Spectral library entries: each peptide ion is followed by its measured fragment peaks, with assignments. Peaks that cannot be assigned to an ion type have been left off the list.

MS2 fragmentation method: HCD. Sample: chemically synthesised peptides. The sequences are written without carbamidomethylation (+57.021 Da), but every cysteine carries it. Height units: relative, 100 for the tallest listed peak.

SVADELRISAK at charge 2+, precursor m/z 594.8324
1002.558|100 "y9"
501.782|93 "y9²⁺"
159.113|74 "a2"
187.108|63 "b2"
129.102|46 "y1-H2O"
585.829|43 "p-H2O²⁺"
1042.554|35 "b10"
931.520|30 "y8"
816.493|24 "y7"
147.113|22 "y1"
971.516|18 "b9"
687.451|18 "y6"
218.150|15 "y2"
551.318|15 "y10²⁺"
258.145|13 "b3"
305.182|12 "y3"
408.750|12 "y7²⁺"
884.486|12 "b8"
574.367|11 "y5"
373.171|11 "b4"
466.263|10 "y8²⁺"
771.399|10 "b7"
418.266|9 "y4"
984.544|8 "y9-H2O"
985.528|7 "y9-NH3"
130.086|6 "y1-NH3"
502.219|5 "b5"
484.206|4 "b5-H2O"
477.258|3 "b9-H2O²⁺"
512.776|3 "b10-H2O²⁺"
200.139|3 "y2-H2O"
486.260|3 "b9²⁺"
914.500|2 "y8-NH3"
1014.561|2 "a10"
913.510|2 "y8-H2O"
316.115|2 "ADE internal"
492.773|2 "y9-H2O²⁺"
615.295|2 "b6"
521.784|2 "b10²⁺"
P(correct): 99%

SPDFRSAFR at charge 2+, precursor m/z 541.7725
392.217|100 "y6²⁺"
533.262|18 "p-NH3²⁺"
449.730|12 "y7²⁺"
175.119|11 "y1"
489.743|9 "y8-NH3²⁺"
532.768|8 "p-H2O²⁺"
441.218|7 "y7-NH3²⁺"
480.257|6 "y4"
881.429|6 "y7-NH3"
157.097|4 "a2"
908.422|4 "b8"
498.257|3 "y8²⁺"
300.119|3 "b3"
185.092|3 "b2"
766.401|3 "y6-NH3"
619.331|2 "y5-NH3"
880.433|2 "a8"
383.705|2 "y6-NH3²⁺"
120.081|2 "imm. F"
761.356|2 "b7"
158.092|2 "y1-NH3"
213.087|1 "PD internal"
603.286|1 "b5"
282.109|1 "b3-H2O"
318.683|1 "y5²⁺"
305.161|1 "y2-NH3"
112.087|1 "imm. R-NH3"
P(correct): 99%

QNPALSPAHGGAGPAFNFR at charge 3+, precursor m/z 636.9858
993.490|100 "y10"
565.778|59 "y11²⁺"
110.071|55 "imm. H"
649.823|39 "y13²⁺"
169.097|34 "PA internal"
808.409|30 "y7"
936.470|29 "y9"
225.099|26 "b2-H2O"
323.135|26 "b3-NH3"
226.082|25 "b2-NH3"
693.338|25 "y14²⁺"
1130.543|21 "y11"
751.390|21 "y6"
1298.640|19 "y13"
120.081|19 "imm. F"
175.119|19 "y1"
141.102|19 "PA-CO internal"
201.123|18 "LS internal"
243.107|17 "b2"
173.129|17 "LS-CO internal"
833.924|15 "y17²⁺"
394.169|14 "b4-NH3"
282.180|13 "PAL internal"
785.401|12 "y16²⁺"
879.448|12 "y8"
1201.594|12 "y12"
583.301|10 "y4"
369.215|10 "PALS internal"
226.120|10 "AGP internal"
761.397|9 "b8-H2O"
393.185|9 "b4-H2O"
256.128|9 "SPA internal"
157.132|9 "AL-CO internal"
601.295|8 "y12²⁺"
306.156|8 "PAH internal"
185.091|7 "SP internal"
749.883|7 "y15²⁺"
155.081|7 "GP internal"
195.087|7 "HG internal"
185.127|7 "AL internal"
101.070|7 "a1"
P(correct): 99%

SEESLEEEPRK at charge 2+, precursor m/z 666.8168
558.780|100 "y9²⁺"
787.394|94 "y6"
217.082|77 "b2"
657.812|65 "p-H2O²⁺"
400.266|60 "y3"
987.510|56 "y8"
658.352|50 "y5"
346.124|37 "b3"
1116.553|37 "y9"
529.309|37 "y4"
900.478|32 "y7"
494.259|32 "y8²⁺"
189.087|30 "a2"
433.156|24 "b4"
528.230|23 "b5-H2O"
549.775|21 "y9-H2O²⁺"
415.146|17 "b4-H2O"
675.282|15 "b6"
546.241|14 "b5"
623.302|12 "y10²⁺"
518.245|12 "a5"
933.368|11 "b8"
804.326|11 "b7"
657.270|11 "b6-H2O"
328.113|6 "b3-H2O"
147.113|6 "y1"
769.381|5 "y6-H2O"
786.312|5 "b7-H2O"
450.742|5 "y7²⁺"
1186.519|5 "b10"
1098.545|4 "y9-H2O"
915.354|4 "b8-H2O"
459.207|4 "EESL internal"
614.296|4 "y10-H2O²⁺"
129.102|4 "y1-H2O"
199.071|4 "b2-H2O"
259.092|4 "EE internal"
312.155|4 "ESL-H2O internal"
330.166|3 "ESL internal"
969.501|3 "y8-H2O"
303.213|2 "y2"
388.135|2 "EEE internal"
318.129|2 "a3"
P(correct): 99%

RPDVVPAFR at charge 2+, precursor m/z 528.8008
520.289|100 "p-NH3²⁺"
175.119|89 "y1"
688.414|70 "y6"
900.495|49 "y8"
369.187|46 "b3"
567.325|38 "b5"
120.081|38 "imm. F"
490.276|37 "y4"
735.416|35 "b7"
157.109|29 "y1-H2O"
473.251|29 "y4-NH3"
854.487|24 "a8"
803.440|24 "y7"
112.087|21 "imm. R-NH3"
254.160|21 "b2"
468.255|21 "b4"
305.161|19 "y2-NH3"
158.092|17 "y1-NH3"
707.420|17 "a7"
786.414|16 "y7-NH3"
519.795|15 "p-H2O²⁺"
589.349|15 "y5"
312.156|14 "PDV internal"
550.298|14 "b5-NH3"
882.483|12 "b8"
169.097|12 "PA internal"
352.160|11 "b3-NH3"
213.087|10 "PD internal"
215.103|10 "DV internal"
187.108|9 "DV-CO internal"
718.388|9 "b7-NH3"
883.467|9 "y8-NH3"
197.127|8 "VP internal"
450.750|7 "y8²⁺"
237.135|7 "b2-NH3"
P(correct): 99%

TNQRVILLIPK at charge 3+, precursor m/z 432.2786
540.368|100 "y9²⁺"
244.165|82 "y2"
583.417|77 "y5"
597.390|75 "y10²⁺"
470.336|44 "y4"
599.326|37 "b5"
426.604|34 "p-NH3³⁺"
300.166|29 "b5²⁺"
356.708|26 "b6²⁺"
712.410|22 "b6"
357.250|20 "y3"
216.098|17 "b2"
696.502|16 "y6"
413.251|16 "b7²⁺"
292.212|13 "y5²⁺"
582.301|12 "b5-NH3"
426.276|11 "p-H2O³⁺"
348.196|10 "b6-NH3²⁺"
695.383|10 "b6-NH3"
588.877|9 "y10-NH3²⁺"
476.339|9 "y8²⁺"
469.793|8 "b8²⁺"
250.632|8 "b4²⁺"
226.155|8 "y2-H2O"
500.256|7 "b4"
825.493|7 "b7"
291.653|6 "b5-NH3²⁺"
227.176|6 "IL internal"
531.856|5 "y9-NH3²⁺"
199.071|5 "b2-NH3"
938.577|5 "b8"
199.180|5 "IL-CO internal"
129.102|4 "y1-H2O"
581.310|4 "b5-H2O"
347.704|4 "b6-H2O²⁺"
235.670|4 "y4²⁺"
291.162|4 "b5-H2O²⁺"
147.113|4 "y1"
398.597|3 "y10³⁺"
348.752|3 "y6²⁺"
198.087|3 "b2-H2O"
340.259|3 "ILL internal"
188.103|3 "a2"
694.403|2 "b6-H2O"
P(correct): 99%